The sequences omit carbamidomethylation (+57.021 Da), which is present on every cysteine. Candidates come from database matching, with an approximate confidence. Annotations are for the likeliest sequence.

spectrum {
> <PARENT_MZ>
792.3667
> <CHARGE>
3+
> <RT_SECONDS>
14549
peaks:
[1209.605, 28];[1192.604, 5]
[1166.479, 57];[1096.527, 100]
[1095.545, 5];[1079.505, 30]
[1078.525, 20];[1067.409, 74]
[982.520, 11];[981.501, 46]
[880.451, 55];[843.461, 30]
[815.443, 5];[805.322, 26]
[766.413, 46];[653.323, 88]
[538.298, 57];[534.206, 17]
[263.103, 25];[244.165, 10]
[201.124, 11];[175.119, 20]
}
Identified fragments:
mz,ion
175.119,y_1 +R
538.298,y_4 +SLY
653.323,y_5 +N[+0.9840]
766.413,y_6 +L
880.451,y_7 +N
981.501,y_8 +T
1096.527,y_9 +D
1209.605,y_10 +I
805.322,b_6
1067.409,b_8 +FD
534.206,b_8 2+
1166.479,b_9 +V
1078.525,y_9-H2O
1079.505,y_9-NH3
201.124,internal SL
263.103,internal FD
Suggested sequence: MKDDEWFDVIDTNLN[+0.9840]SLYR
Probability correct: 99%
Calculated mass: 2374.0787 Da
Error: -0.2 ppm
Share of listed intensity explained: 91%
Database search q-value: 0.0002
Species: Pseudomonas putida
Neutral mass: 2374.078 Da

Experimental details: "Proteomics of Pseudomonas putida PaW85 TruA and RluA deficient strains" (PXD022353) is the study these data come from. Sampled organism(s): Pseudomonas putida KT2440. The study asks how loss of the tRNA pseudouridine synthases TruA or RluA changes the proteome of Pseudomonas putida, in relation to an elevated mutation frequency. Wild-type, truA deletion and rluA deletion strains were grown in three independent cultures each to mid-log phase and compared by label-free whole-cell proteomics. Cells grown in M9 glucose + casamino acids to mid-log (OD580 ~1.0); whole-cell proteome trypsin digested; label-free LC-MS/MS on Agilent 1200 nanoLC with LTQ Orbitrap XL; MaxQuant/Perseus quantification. Sample details: strain: PaW85 (KT2440 isogenic); material: whole cells; genotype: truA deletion; medium: M9 glucose + casamino acids; time: mid-log phase. Protein digestion was performed with trypsin. Instrument for these spectra: LTQ Orbitrap XL.